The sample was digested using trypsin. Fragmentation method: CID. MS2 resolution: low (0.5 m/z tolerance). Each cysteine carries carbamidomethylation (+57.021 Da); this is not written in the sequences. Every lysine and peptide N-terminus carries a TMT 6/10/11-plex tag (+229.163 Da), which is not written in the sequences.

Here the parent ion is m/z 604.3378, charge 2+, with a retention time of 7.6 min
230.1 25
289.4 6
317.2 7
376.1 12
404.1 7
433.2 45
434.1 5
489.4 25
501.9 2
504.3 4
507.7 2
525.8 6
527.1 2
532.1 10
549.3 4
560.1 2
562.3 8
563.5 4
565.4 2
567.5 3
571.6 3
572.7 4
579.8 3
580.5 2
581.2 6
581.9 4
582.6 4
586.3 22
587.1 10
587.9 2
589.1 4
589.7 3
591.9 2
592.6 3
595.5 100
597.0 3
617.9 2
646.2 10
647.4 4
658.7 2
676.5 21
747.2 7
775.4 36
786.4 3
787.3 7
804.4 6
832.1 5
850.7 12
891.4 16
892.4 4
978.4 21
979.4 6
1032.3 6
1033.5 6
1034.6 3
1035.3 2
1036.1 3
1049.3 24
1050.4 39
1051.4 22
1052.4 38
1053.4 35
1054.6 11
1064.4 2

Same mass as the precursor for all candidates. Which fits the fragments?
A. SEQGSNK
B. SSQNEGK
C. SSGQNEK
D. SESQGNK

B, that is, SSQNEGK. Matching b and y ions: 4 for A, 12 for B, 8 for C and 4 for D.

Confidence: 99%
Fragment assignments: b1 at 317.2 | y1 or a2 at 376.1 | b2 at 404.1 | y2 at 433.2 | y2+i at 434.1 | a3 at 504.3 | b3 at 532.1 | y3 at 562.3 | precursor-H2O^2 at 595.5 | b4 at 646.2 | b4+i at 647.4 | y4 at 676.5 | b5 at 775.4 | y5-H2O at 786.4 | y5-NH3 at 787.3 | y6 at 891.4 | y6+i at 892.4